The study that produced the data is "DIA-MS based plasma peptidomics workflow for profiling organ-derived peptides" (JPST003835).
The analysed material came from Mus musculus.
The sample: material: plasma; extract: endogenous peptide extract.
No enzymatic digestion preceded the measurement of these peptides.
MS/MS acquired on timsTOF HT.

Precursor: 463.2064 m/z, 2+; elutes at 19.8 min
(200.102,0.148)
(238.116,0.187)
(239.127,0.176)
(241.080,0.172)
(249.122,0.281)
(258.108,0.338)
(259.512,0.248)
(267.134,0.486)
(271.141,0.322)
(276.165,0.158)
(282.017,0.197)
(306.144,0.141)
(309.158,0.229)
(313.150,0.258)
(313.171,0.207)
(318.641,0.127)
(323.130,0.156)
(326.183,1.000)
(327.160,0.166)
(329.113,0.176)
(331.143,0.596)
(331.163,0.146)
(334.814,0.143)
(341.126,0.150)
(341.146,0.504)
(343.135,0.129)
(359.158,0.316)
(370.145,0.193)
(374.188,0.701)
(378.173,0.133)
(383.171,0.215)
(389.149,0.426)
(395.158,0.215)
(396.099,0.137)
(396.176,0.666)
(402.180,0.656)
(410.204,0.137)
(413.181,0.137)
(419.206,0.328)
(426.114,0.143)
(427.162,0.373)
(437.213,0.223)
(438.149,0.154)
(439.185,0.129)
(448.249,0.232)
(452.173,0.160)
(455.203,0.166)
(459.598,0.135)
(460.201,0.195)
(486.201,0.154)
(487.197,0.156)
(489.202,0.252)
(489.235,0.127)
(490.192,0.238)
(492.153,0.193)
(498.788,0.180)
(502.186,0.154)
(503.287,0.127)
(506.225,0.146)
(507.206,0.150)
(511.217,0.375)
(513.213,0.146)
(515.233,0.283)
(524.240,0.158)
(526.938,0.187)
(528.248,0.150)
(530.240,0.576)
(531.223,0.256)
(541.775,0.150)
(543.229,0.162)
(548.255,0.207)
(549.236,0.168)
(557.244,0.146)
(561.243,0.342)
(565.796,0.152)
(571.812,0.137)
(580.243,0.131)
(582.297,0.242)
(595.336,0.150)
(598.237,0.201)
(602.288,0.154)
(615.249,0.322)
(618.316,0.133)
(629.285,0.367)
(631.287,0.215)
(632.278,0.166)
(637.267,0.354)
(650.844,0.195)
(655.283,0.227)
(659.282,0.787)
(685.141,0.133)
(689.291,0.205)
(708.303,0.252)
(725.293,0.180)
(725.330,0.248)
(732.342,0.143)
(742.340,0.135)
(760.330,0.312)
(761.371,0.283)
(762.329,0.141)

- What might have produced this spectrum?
  AGAAMQETF (99%)

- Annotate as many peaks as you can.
  200.102	b3
249.122	y2-H2O
267.134	y2
271.141	b4
331.143	internal AMQ
341.146	internal QET-H2O
359.158	internal QET
374.188	a5
389.149	internal MQE
396.176	y3
402.180	b5
506.225	y4-H2O
507.206	y4-NH3
513.213	b6-NH3
524.240	y4
530.240	b6
631.287	a7
637.267	y5-H2O
655.283	y5
659.282	b7
708.303	y6-H2O
760.330	b8